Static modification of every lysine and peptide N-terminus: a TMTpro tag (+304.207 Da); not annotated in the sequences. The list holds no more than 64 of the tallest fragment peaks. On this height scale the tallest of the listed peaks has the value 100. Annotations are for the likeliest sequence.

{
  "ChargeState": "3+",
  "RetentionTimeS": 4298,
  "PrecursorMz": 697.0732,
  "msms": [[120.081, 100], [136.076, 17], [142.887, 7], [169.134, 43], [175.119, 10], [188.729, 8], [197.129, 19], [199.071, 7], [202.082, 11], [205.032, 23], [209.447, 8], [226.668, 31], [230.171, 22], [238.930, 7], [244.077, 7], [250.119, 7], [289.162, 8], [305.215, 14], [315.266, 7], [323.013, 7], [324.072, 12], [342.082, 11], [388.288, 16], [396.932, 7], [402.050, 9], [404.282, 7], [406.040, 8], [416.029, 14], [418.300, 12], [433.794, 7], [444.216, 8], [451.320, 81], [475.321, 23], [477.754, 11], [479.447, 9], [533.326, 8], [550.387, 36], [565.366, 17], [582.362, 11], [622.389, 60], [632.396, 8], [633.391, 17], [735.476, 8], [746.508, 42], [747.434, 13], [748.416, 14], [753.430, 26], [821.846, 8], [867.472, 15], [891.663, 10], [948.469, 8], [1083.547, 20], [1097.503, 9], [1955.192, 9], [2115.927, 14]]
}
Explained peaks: imm(F) = 120.081, int PV-CO = 169.134, int PV = 197.129, int NS = 202.082, intact tag = 305.215, y1 = 451.320, b2 = 475.321, y2 = 550.387, b3 = 622.389, y4 = 746.508, b4 = 753.430, b5 = 867.472, b7 = 1083.547
Match: GLFMNSEFLPVVK (confident)
Modifications: only the fixed ones; Elemental formula: C86[13C]14H159N17[15N]4O24S; Calculated monoisotopic mass: 2088.1939 Da; Explained intensity: 51%; Cleavages seen: 8 of 12; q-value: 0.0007; Species: Homo sapiens

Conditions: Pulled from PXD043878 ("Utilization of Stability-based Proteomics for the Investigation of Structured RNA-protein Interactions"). Species: Homo sapiens. Conditions of this sample: strain: LNCaP; material: nuclear lysate. The sample was digested using trypsin. Instrument: Orbitrap Exploris 480; fragmentation: HCD.